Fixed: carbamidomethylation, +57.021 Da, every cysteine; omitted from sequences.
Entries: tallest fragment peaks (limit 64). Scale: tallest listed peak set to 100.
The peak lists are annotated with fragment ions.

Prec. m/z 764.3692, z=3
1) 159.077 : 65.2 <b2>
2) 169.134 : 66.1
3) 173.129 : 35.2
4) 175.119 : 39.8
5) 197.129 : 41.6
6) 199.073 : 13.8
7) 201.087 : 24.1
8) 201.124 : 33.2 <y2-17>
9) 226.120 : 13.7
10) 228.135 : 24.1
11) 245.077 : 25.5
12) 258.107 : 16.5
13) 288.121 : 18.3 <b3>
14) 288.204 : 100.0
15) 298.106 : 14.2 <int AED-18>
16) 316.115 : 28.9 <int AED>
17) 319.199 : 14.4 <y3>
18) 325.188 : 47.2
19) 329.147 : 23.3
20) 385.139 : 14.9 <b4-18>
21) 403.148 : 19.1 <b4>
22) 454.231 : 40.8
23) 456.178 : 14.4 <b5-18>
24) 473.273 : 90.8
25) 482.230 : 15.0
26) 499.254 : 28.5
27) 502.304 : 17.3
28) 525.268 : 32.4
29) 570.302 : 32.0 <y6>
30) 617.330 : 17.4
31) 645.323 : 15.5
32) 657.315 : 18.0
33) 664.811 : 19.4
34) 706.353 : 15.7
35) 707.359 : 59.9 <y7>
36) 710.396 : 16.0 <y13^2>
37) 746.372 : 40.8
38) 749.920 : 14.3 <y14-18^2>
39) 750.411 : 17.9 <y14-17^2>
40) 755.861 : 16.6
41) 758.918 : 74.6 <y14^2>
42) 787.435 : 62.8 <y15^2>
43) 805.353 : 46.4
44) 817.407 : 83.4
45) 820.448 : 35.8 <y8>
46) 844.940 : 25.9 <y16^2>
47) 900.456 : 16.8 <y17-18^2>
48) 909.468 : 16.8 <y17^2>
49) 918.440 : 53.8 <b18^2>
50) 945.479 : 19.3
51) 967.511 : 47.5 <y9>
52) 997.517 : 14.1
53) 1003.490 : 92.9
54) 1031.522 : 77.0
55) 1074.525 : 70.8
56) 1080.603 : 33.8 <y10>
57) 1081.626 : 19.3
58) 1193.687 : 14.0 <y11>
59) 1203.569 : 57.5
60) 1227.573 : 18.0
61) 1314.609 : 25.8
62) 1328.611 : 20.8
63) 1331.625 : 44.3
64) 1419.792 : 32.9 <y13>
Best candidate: SAEDAEDGPPELLFIHGGHTAK, 99%
Elemental formula: C100H151N27O35
Calculated mass: 2290.0866 Da
Bond coverage: 16 of 21
Observed mass: 2290.086 Da
Specificity: one end was not made by the enzyme

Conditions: The sample is from Homo sapiens. Sample conditions: time: 7 h; method: label-free. Proteins were subjected to digestion with trypsin. Fragmentation was done with HCD.